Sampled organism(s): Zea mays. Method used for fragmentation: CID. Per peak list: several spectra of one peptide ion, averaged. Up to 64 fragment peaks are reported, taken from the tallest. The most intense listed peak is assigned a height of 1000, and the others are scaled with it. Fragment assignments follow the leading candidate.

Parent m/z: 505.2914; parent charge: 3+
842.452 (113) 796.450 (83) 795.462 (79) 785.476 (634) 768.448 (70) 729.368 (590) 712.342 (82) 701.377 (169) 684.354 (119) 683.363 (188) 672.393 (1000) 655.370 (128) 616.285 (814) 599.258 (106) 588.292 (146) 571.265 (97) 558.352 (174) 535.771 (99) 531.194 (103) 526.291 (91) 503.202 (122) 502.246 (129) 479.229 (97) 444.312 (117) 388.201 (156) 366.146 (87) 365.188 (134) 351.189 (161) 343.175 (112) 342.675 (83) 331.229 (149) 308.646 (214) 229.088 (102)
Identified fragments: 672.39 (y6), 616.29 (b5), 785.48 (y7), 729.37 (b6), 308.65 (b5 2+), 558.35 (y5), 701.38 (a6), 388.20 (b3), 331.23 (y3), 588.29 (a5), 365.19 (b6 2+), 502.25 (b4), 655.37 (y6-NH3), 503.20 (internal HHNN), 444.31 (y4), 842.45 (b7), 599.26 (b5-NH3), 229.09 (internal NN), 535.77 (b9 2+), 479.23 (internal HNNL), 366.15 (internal HNN), 712.34 (b6-NH3), 768.45 (y7-NH3)
Peptide matches:
1. IHHNNLINNILAK - 99%
Chemical formula: C67H112N22O18
Backbone bonds with an ion: 8 of 12